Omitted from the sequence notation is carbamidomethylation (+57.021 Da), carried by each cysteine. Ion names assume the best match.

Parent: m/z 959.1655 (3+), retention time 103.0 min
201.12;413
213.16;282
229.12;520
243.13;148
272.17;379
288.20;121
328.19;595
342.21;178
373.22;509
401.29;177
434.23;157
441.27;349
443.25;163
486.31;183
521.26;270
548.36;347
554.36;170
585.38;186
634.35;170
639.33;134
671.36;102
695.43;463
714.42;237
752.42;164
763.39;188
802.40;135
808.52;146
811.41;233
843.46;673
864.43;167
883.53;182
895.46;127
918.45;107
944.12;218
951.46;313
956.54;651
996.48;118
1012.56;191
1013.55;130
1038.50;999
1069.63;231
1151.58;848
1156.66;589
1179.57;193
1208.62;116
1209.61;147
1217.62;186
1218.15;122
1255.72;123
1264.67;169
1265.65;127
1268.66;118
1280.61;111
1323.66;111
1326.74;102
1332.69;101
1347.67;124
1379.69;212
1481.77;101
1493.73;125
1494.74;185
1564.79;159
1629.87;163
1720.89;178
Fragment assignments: y4+ at 434.23, y5+ at 521.26, y6+ at 634.35, y7+ at 763.39, y8+ at 864.43, y9+ at 951.46, y10+ at 1038.50, y11+ at 1151.58, y12+ at 1264.67, y13+ at 1379.69, y14+ at 1493.73, y15+ at 1564.79, y23++ at 1217.62, b2+ at 229.12, b3+ at 328.19, b4+ at 441.27, b5+ at 554.36, b9+ at 1012.56, y23-H2O++ at 1208.62, y24-NH3++ at 1265.65, b7-H2O+ at 752.42, a2+ at 201.12, int. LV at 213.16, int. EI at 243.13, int. IEV at 342.21, int. LLSE at 443.25, y14+ M+1 at 1494.74
Top candidate: DLVLLSEIEVAQANDIISSTEISSAEK as its M+1 isotope, medium, 80%; alternatively DLVLLSEIEVAQ[Deamidated]ANDIISSTEISSAEK, very low, 5%
A deamidated peptide is hard to tell from a heavier isotope of the unmodified one.
Protein match: Microtubule-associated protein 4 (MAP4, P27816)
Precursor neutral mass: 2874.475 Da (M+1 peak)

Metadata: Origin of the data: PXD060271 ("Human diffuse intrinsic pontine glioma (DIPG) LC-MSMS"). Organism: Homo sapiens. Protein cleavage by trypsin. Acquisition details: instrument Q Exactive HF, fragmentation HCD.